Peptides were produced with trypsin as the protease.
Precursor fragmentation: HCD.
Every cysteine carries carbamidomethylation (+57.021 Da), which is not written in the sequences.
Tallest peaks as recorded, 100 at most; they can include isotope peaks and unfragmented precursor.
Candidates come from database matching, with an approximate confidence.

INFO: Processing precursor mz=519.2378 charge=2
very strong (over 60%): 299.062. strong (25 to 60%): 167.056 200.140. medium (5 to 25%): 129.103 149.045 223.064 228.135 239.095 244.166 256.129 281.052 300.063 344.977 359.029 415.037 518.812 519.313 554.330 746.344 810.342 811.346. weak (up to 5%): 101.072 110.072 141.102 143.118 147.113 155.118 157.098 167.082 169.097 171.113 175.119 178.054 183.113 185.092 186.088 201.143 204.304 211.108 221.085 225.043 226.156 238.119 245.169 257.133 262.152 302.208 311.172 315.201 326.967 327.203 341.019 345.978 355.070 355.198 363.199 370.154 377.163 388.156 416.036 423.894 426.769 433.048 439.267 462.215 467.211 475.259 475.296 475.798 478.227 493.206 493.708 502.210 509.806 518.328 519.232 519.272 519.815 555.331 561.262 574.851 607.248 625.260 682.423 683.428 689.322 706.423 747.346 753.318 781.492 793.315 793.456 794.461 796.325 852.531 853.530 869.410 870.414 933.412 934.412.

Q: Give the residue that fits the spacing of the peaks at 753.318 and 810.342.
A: Taking the difference yields 57.024, in agreement with glycine (G), residue mass 57.021.

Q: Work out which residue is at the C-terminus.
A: Arginine [R].

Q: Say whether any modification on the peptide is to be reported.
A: Affirmative: oxidation on M5.

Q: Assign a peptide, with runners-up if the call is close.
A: NLGQM[Oxidation]DTSR
Certainty: secure, 99%
Competing matches: none

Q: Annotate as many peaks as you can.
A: 175.119 y1, 262.152 y2, 363.199 y3, 478.227 y4, 625.260 y5, 753.318 y6, 377.163 y6²⁺, 810.342 y7, 462.215 y8²⁺, 228.135 b2, 561.262 y5-CH4SO, 607.248 y5-H2O, 689.322 y6-CH4SO, 746.344 y7-CH4SO, 793.315 y7-NH3, 211.108 b2-NH3, 200.140 a2, 101.072 immonium Q, 201.143 a2 M+1, 747.346 y7-CH4SO M+1, 811.346 y7 M+1
Further peaks fit a co-eluting peptide: SPAVKPAAAPK [z=2] - 147.113 y1, 185.092 b2, 244.166 y2, 256.129 b3, 315.201 y3, 355.198 b4, 554.330 y6, 682.423 y7, 781.492 y8, 793.456 b9, 852.531 y9